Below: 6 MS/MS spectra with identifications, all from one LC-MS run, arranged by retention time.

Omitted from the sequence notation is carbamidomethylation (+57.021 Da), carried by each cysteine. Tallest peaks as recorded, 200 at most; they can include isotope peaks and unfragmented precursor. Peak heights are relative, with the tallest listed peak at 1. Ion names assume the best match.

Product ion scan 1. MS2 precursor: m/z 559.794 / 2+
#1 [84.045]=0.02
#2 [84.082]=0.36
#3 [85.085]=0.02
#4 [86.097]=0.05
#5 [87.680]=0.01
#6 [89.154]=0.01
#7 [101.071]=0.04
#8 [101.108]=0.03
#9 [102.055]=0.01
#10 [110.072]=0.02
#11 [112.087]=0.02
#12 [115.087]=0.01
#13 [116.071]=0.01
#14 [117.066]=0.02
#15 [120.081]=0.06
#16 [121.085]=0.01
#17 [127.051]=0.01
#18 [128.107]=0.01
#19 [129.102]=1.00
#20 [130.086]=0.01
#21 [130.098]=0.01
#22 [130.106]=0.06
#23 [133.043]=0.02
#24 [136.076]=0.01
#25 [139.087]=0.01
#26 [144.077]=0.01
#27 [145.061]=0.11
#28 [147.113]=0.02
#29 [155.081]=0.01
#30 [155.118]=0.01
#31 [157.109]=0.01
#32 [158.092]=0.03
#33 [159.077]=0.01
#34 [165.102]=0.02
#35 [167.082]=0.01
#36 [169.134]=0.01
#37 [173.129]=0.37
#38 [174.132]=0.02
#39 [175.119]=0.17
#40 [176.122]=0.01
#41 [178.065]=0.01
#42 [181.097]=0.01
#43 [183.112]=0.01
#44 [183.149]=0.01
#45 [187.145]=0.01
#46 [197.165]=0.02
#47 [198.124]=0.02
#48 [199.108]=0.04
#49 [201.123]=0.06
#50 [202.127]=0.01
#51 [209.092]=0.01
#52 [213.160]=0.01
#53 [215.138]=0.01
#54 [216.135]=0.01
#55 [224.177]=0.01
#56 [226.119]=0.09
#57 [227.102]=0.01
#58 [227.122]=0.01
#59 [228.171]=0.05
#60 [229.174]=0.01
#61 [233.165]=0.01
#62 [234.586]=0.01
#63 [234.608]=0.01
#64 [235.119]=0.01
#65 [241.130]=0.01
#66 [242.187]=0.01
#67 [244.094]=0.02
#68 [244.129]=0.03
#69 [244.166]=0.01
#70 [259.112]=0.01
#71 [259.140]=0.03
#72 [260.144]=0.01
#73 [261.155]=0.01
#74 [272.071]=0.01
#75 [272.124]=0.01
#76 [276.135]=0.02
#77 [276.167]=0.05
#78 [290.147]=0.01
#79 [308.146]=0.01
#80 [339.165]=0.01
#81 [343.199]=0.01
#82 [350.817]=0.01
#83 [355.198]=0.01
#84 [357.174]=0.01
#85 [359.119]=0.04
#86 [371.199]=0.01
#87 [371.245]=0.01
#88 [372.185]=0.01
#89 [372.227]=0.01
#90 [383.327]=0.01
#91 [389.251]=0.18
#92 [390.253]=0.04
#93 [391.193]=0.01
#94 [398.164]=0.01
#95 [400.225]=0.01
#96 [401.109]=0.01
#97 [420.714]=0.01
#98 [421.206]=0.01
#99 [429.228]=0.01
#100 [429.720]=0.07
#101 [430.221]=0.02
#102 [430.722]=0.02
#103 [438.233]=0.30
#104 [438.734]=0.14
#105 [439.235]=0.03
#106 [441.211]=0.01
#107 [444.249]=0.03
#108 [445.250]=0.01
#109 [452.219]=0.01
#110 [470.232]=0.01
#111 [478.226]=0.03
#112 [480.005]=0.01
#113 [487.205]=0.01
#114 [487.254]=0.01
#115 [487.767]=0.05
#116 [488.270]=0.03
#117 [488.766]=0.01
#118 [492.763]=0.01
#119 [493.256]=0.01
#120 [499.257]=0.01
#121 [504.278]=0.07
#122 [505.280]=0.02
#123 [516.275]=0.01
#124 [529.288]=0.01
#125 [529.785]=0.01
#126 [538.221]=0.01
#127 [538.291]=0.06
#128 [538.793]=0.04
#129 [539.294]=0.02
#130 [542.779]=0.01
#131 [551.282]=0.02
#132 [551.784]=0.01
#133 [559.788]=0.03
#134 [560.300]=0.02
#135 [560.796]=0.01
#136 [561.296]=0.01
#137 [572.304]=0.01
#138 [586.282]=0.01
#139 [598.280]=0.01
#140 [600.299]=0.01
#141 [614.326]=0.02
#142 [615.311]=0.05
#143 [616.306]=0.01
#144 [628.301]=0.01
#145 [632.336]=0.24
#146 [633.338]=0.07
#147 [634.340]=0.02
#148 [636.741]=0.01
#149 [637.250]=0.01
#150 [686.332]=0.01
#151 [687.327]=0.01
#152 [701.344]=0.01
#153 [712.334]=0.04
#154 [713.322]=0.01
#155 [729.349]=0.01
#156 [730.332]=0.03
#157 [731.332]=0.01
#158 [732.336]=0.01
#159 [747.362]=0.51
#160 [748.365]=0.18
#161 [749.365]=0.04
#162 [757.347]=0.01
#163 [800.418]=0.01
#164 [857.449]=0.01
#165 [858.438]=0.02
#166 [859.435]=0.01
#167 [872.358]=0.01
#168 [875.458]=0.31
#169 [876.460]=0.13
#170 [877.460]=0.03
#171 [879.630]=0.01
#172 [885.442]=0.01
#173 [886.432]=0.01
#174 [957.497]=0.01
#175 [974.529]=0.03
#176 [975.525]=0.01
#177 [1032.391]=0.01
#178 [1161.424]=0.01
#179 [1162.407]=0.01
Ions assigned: 175.119 (y1+ +R); 276.167 (y2+ +T); 389.251 (y3+ +I); 504.278 (y4+ +D); 632.336 (y5+ +Q); 747.362 (y6+ +D); 875.458 (y7+ +K); 438.233 (y7++); 974.529 (y8+ +V); 487.767 (y8++); 145.061 (b1+ +(+43.01)-T); 244.129 (b2+ +V); 372.227 (b3+ +K); 487.254 (b4+ +D); 615.311 (b5+ +Q); 730.332 (b6+ +D); 157.109 (y1-H2O+); 158.092 (y1-NH3+); 259.140 (y2-NH3+); 614.326 (y5-H2O+); 729.349 (y6-H2O+); 857.449 (y7-H2O+); 858.438 (y7-NH3+); 429.228 (y7-H2O++); 429.720 (y7-NH3++); 957.497 (y8-NH3+); 226.119 (b2-H2O+); 355.198 (b3-NH3+); 598.280 (b5-NH3+); 117.066 (a1+); 216.135 (a2+); 551.282 (precursor-NH3++); 187.145 (IT-CO internal); 215.138 (IT internal); 228.171 (VK internal); 244.094 (DQ internal); 343.199 (VKD internal); 357.174 (QDI internal); 359.119 (DQD internal); 372.185 (KDQ internal); 84.045 (imm. Q-NH3); 84.082 (imm. K-NH3); 86.097 (imm. L/I); 101.071 (imm. Q); 101.108 (imm. K); 112.087 (imm. R-NH3); 85.085 (imm. K-NH3 13C); 176.122 (y1+ 13C); 227.122 (b2-H2O+ 13C); 229.174 (VK internal 13C); 260.144 (y2-NH3+ 13C); 390.253 (y3+ 13C); 430.221 (y7-NH3++ 13C); 430.722 (y7-NH3++ 13C2); 438.734 (y7++ 13C); 439.235 (y7++ 13C2); 488.270 (y8++ 13C); 505.280 (y4+ 13C); 551.784 (precursor-NH3++ 13C); 633.338 (y5+ 13C); 634.340 (y5+ 13C2); 731.332 (b6+ 13C); 732.336 (b6+ 13C2); 748.365 (y6+ 13C); 749.365 (y6+ 13C2); 859.435 (y7-NH3+ 13C); 876.460 (y7+ 13C); 877.460 (y7+ 13C2); 975.525 (y8+ 13C)
Assignment: (+43.01)-TVKDQDITR [almost certain]

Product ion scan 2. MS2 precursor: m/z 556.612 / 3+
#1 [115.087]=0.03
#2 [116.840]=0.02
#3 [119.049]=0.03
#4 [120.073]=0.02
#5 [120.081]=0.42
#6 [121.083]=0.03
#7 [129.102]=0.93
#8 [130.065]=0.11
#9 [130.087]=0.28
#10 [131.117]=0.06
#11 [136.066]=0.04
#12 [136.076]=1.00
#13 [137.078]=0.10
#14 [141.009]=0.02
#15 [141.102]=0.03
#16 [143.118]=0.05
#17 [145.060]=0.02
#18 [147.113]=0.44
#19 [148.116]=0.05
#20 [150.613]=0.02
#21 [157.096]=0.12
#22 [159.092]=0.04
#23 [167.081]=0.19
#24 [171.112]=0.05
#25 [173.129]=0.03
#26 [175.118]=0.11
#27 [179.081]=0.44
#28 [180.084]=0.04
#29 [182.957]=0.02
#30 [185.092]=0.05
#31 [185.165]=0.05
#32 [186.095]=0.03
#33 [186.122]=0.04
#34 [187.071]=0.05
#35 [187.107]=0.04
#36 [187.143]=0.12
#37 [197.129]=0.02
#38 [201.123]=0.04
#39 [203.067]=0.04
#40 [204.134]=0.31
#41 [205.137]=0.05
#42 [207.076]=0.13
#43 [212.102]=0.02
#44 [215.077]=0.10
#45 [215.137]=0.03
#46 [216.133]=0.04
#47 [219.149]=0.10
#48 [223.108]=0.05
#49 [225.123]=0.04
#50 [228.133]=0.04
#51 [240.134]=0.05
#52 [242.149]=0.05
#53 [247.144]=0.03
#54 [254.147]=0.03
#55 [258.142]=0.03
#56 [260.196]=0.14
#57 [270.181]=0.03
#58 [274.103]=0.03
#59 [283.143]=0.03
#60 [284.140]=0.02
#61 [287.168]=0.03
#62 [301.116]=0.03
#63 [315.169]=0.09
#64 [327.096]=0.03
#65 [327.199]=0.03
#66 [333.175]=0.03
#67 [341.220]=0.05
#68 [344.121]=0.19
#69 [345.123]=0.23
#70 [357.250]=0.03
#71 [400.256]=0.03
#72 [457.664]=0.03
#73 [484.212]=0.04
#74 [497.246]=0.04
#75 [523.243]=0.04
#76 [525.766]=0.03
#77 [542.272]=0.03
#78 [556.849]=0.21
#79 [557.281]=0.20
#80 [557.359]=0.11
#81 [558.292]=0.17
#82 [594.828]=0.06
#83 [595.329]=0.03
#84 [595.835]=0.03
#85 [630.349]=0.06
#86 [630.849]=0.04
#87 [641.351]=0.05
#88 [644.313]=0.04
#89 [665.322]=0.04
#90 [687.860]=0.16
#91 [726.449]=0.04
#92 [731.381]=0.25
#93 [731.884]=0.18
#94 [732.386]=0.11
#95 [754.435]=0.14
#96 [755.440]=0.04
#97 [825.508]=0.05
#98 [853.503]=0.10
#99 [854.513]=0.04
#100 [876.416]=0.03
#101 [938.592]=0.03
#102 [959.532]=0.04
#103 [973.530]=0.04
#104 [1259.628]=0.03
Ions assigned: 147.113 (y1+ +K); 204.134 (y2+ +G); 333.175 (y3+ +E); 973.530 (y8+); 594.828 (y10++ +SK); 630.349 (y11++ +A); 687.860 (y12++ +D); 731.381 (y13++ +S); 207.076 (b1+ +(+43.01)-Y); 129.102 (y1-H2O+); 130.087 (y1-NH3+); 186.122 (y2-H2O+); 187.107 (y2-NH3+); 315.169 (y3-H2O+); 179.081 (a1+); 274.103 (SDA internal); 287.168 (ASK internal); 400.256 (ASKL internal); 136.076 (imm. Y); 137.078 (imm. Y 13C); 148.116 (y1+ 13C); 180.084 (a1+ 13C); 205.137 (y2+ 13C); 595.329 (y10++ 13C); 595.835 (y10++ 13C2); 630.849 (y11++ 13C); 731.884 (y13++ 13C); 732.386 (y13++ 13C2)
Assignment: (+43.01)-YSDASKLREEIEGK [almost certain]

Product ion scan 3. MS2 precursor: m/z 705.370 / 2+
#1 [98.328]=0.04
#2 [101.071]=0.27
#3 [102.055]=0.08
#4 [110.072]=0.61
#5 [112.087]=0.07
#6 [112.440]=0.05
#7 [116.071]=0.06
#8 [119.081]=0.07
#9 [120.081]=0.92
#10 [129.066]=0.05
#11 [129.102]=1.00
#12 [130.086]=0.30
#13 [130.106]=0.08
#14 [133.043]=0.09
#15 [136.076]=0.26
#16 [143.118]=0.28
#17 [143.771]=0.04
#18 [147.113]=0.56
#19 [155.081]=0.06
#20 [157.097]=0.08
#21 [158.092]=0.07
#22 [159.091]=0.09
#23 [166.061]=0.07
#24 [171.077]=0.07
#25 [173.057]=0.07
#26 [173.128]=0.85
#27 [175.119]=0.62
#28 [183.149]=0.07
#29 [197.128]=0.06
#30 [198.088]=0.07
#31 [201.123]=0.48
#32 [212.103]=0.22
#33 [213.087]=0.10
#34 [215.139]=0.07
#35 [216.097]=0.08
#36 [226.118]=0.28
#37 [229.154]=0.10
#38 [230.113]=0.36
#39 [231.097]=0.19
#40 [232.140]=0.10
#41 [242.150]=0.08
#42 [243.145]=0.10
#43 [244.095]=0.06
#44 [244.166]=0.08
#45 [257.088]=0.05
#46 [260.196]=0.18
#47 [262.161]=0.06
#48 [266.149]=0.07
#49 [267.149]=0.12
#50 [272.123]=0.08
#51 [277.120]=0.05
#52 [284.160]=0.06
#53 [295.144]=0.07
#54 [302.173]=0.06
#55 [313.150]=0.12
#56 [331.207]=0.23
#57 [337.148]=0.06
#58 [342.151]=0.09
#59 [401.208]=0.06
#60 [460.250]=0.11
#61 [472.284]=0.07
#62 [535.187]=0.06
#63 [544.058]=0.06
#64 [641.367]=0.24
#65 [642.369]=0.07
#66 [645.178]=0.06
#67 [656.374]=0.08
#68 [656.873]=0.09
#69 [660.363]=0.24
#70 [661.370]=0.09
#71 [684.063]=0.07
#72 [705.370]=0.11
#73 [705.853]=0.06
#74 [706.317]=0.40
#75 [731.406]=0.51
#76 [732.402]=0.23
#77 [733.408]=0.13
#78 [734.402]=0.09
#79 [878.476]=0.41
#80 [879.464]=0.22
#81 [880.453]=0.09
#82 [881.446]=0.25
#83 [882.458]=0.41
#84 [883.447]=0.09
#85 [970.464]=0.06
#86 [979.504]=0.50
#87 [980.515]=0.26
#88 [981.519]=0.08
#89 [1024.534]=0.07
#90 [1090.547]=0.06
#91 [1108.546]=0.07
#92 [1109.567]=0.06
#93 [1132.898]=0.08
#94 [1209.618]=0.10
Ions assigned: 175.119 (y1+ +R); 232.140 (y2+ +G); 331.207 (y3+ +V); 460.250 (y4+ +E); 660.363 (y6+ +TV); 731.406 (y7+ +A); 878.476 (y8+ +F); 979.504 (y9+ +T); 1108.546 (y10+ +Q(+0.98)); 1209.618 (y11+ +T); 201.123 (b2+ +SL); 302.173 (b3+ +T); 158.092 (y1-NH3+); 1090.547 (y10-H2O+); 284.160 (b3-H2O+); 173.128 (a2+); 705.370 (precursor++); 102.055 (imm. E); 112.087 (imm. R-NH3); 120.081 (imm. F); 661.370 (y6+ 13C); 980.515 (y9+ 13C); 981.519 (y9+ 13C2)
Assignment: SLTQ(+0.98)TFATVEVGR [almost certain]

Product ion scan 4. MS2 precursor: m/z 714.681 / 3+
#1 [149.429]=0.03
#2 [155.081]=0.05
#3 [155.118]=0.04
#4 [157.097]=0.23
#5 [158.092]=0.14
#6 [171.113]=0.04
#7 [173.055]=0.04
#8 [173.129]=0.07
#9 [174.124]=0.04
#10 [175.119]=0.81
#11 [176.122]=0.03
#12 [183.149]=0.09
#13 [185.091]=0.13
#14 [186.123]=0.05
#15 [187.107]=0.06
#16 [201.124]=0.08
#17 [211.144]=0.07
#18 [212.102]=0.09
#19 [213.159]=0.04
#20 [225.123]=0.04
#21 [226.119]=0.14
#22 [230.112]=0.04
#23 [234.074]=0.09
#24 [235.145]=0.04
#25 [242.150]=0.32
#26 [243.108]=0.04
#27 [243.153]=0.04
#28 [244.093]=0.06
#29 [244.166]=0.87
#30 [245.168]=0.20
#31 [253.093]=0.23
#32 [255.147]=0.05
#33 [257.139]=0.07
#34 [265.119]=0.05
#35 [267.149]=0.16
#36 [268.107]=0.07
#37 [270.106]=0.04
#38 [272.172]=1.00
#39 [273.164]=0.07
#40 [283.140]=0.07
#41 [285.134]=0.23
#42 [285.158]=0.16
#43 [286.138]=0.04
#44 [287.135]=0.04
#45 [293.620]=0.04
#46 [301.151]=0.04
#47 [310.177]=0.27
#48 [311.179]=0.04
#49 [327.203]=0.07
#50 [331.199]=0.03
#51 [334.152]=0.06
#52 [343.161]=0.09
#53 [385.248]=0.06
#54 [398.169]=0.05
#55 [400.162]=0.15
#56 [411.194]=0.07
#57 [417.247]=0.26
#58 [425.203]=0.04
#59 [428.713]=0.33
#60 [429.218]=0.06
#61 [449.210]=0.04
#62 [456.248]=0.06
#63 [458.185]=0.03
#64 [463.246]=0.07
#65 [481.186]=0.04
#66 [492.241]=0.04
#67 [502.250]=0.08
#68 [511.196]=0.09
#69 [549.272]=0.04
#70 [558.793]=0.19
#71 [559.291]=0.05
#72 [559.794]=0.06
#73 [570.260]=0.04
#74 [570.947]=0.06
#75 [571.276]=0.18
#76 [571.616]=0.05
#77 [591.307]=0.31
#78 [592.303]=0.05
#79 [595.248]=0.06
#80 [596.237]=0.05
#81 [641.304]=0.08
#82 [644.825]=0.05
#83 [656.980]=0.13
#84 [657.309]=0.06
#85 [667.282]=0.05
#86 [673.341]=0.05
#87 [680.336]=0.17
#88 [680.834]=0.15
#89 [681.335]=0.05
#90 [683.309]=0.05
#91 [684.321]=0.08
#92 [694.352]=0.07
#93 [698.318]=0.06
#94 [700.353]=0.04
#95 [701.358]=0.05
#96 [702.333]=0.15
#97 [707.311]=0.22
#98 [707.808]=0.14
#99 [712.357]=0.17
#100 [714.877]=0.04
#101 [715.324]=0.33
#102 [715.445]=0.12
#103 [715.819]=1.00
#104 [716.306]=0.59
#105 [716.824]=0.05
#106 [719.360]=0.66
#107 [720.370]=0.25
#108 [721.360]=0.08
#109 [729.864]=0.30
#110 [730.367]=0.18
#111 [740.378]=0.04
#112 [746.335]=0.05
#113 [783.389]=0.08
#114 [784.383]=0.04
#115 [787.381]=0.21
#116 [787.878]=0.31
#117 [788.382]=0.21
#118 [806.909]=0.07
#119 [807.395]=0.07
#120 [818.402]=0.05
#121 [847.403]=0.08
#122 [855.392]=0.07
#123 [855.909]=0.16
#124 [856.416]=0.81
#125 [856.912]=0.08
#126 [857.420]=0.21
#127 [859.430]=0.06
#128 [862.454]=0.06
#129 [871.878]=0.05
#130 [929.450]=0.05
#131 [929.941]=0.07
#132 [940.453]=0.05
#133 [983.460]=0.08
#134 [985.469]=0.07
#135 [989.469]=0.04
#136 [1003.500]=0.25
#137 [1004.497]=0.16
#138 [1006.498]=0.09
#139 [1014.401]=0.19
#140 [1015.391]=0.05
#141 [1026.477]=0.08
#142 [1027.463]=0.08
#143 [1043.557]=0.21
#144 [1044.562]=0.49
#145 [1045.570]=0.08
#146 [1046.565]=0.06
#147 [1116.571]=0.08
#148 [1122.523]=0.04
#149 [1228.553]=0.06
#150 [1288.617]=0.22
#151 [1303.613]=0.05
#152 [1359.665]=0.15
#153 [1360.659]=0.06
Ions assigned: 175.119 (y1+ +R); 463.246 (y3+ +CK); 591.307 (y4+ +Q); 719.360 (y5+ +Q); 856.416 (y6+ +H); 428.713 (y6++); 1003.500 (y7+ +F); 502.250 (y7++); 1116.571 (y8+ +I); 558.793 (y8++); 1288.617 (y10+ +GD); 644.825 (y10++); 1359.665 (y11+ +A); 680.336 (y11++); 729.864 (y12++ +V); 787.381 (y13++ +D); 855.909 (y14++ +H); 570.947 (y14+++); 929.450 (y15++ +F); 157.097 (b1+ +(+43.01)-L); 285.158 (b2+ +Q); 684.321 (b5+ +FHD); 783.389 (b6+ +V); 1026.477 (b9+ +AGD); 712.357 (b12++ +IFH); 158.092 (y1-NH3+); 702.333 (y5-NH3+); 721.360 (y12-NH3++); 847.403 (y14-NH3++); 267.149 (b2-H2O+); 667.282 (b5-NH3+); 334.152 (b5-NH3++); 1122.523 (b10-NH3+); 171.113 (VA internal); 173.055 (GD internal); 244.093 (AGD internal); 253.093 (HD internal); 257.139 (FH-CO internal); 285.134 (FH internal); 343.161 (DVAG internal); 400.162 (FHD internal); 176.122 (y1+ 13C); 286.138 (FH internal 13C); 429.218 (y6++ 13C); 559.291 (y8++ 13C); 559.794 (y8++ 13C2); 680.834 (y11++ 13C); 681.335 (y11++ 13C2); 720.370 (y5+ 13C); 730.367 (y12++ 13C); 787.878 (y13++ 13C); 788.382 (y13++ 13C2); 857.420 (y6+ 13C); 1004.497 (y7+ 13C); 1360.659 (y11+ 13C)
Assignment: (+43.01)-LQFHDVAGDIFHQQCKR [almost certain]

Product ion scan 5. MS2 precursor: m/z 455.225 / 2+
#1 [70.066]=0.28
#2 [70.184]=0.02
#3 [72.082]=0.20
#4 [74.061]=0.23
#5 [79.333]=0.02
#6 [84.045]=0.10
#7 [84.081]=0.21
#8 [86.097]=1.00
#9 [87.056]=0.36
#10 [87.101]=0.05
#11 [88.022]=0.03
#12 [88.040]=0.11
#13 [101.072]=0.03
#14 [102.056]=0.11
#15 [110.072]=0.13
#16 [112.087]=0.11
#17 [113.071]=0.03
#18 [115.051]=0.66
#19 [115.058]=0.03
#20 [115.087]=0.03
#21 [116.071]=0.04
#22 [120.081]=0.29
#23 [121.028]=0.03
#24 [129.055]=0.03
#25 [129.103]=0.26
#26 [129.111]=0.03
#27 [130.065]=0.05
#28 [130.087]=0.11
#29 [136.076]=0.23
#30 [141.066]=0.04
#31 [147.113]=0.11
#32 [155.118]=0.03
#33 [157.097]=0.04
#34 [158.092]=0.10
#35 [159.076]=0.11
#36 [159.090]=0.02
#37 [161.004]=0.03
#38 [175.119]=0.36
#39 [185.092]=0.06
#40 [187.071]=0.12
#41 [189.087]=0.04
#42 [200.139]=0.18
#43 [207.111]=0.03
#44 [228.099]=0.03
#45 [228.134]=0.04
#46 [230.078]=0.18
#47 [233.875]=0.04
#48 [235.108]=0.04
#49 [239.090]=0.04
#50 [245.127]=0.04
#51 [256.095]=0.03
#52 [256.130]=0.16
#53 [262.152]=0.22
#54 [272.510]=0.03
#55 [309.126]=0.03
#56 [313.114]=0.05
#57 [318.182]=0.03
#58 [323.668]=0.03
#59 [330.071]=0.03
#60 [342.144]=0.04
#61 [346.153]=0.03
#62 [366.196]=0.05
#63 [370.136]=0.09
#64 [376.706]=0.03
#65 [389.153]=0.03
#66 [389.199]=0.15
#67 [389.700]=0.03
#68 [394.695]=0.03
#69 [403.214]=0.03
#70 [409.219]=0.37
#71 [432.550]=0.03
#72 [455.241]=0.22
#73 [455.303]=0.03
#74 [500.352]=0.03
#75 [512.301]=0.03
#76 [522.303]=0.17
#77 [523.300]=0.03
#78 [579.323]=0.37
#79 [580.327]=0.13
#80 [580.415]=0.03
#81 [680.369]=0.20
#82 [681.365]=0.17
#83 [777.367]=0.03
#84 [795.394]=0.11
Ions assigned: 175.119 (y1+ +R); 262.152 (y2+ +S); 409.219 (y3+ +F); 522.303 (y4+ +L); 579.323 (y5+ +G); 680.369 (y6+ +T); 795.394 (y7+ +D); 115.051 (b1+ +(+43.01)-A); 230.078 (b2+ +D); 158.092 (y1-NH3+); 245.127 (y2-NH3+); 389.199 (y7-H2O++); 313.114 (b3-H2O+); 370.136 (b4-H2O+); 87.056 (a1+); 141.066 (TG-H2O internal); 159.076 (TG internal); 207.111 (FS-CO internal); 235.108 (FS internal); 318.182 (GLF internal); 74.061 (imm. T); 86.097 (imm. L/I); 88.040 (imm. D); 112.087 (imm. R-NH3); 120.081 (imm. F); 87.101 (imm. L/I 13C); 389.700 (y7-H2O++ 13C); 580.327 (y5+ 13C)
Assignment: (+43.01)-ADTGLFSR [almost certain]

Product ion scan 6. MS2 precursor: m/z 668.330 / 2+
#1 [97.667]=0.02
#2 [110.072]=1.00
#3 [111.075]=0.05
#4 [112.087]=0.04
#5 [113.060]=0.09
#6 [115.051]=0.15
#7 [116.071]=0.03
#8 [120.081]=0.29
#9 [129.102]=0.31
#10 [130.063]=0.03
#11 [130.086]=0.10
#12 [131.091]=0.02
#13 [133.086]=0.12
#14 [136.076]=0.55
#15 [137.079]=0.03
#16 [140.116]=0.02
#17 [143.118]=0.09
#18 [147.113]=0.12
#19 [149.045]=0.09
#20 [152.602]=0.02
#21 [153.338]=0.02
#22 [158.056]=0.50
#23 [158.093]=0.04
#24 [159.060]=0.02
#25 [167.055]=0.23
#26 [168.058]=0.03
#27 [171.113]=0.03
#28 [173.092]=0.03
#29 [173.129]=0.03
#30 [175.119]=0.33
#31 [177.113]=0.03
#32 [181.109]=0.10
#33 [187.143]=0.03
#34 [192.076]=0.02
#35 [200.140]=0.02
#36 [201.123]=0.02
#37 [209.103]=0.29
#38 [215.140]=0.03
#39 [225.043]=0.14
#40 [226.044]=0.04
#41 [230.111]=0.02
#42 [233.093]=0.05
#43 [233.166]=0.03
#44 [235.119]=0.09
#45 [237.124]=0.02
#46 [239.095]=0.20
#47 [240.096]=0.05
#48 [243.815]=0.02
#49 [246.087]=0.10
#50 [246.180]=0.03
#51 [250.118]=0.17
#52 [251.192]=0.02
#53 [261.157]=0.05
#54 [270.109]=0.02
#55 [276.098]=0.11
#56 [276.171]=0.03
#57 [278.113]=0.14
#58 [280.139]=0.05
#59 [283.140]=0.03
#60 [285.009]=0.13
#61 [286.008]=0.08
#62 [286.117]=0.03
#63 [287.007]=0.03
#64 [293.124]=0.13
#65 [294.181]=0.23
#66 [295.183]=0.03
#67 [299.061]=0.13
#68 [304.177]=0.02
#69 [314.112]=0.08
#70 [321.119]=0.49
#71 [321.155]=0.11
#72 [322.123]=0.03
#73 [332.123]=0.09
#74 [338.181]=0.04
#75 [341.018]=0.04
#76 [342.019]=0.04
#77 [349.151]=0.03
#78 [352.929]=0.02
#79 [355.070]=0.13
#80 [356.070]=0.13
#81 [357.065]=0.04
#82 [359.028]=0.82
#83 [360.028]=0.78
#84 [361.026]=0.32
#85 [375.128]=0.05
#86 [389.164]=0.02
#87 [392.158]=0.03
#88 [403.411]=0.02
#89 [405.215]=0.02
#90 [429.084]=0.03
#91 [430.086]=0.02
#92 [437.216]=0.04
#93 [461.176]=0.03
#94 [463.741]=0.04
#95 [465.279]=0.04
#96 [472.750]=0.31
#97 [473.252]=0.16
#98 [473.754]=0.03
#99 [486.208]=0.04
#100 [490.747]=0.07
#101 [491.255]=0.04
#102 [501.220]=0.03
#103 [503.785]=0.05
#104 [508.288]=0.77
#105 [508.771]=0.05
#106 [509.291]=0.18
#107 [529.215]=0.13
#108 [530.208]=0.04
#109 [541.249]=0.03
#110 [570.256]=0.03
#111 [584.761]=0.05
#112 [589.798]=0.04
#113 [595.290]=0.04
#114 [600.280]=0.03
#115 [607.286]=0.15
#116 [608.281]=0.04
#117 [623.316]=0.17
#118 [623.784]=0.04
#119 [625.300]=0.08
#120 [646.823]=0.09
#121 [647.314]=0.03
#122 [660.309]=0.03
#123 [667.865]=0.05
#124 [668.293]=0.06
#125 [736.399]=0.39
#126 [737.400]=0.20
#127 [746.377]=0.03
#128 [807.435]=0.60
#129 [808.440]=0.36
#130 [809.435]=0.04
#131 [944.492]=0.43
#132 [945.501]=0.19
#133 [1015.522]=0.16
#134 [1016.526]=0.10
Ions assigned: 175.119 (y1+ +R); 338.181 (y2+ +Y); 508.288 (y4+ +GL); 623.316 (y5+ +D); 736.399 (y6+ +L); 807.435 (y7+ +A); 944.492 (y8+ +H); 472.750 (y8++); 1015.522 (y9+ +A); 589.798 (y10++ +Y); 158.056 (b1+ +(+43.01)-N); 321.119 (b2+ +Y); 392.158 (b3+ +A); 529.215 (b4+ +H); 158.093 (y1-NH3+); 321.155 (y2-NH3+); 491.255 (y4-NH3+); 463.741 (y8-H2O++); 375.128 (b3-NH3+); 130.063 (a1+); 293.124 (a2+); 501.220 (a4+); 143.118 (GL-CO internal); 171.113 (GL internal); 181.109 (AH-CO internal); 209.103 (AH internal); 280.139 (AHA internal); 437.216 (HALD internal); 110.072 (imm. H); 112.087 (imm. R-NH3); 136.076 (imm. Y); 111.075 (imm. H 13C); 137.079 (imm. Y 13C); 159.060 (b1+ 13C); 322.123 (b2+ 13C); 473.252 (y8++ 13C); 473.754 (y8++ 13C2); 509.291 (y4+ 13C); 737.400 (y6+ 13C); 808.440 (y7+ 13C); 945.501 (y8+ 13C); 1016.526 (y9+ 13C)
Assignment: (+43.01)-NYAHALDGLYR [highly likely]

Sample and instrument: Source organism: Homo sapiens. Sample details: material: lung tissue; clinical group: lung squamous cell carcinoma tumor; method: label-free LC-MS/MS, Q Exactive, basic reversed-phase fractionation; fraction: bRPLC fraction 07. The digesting enzyme was trypsin. Frag. method: HCD.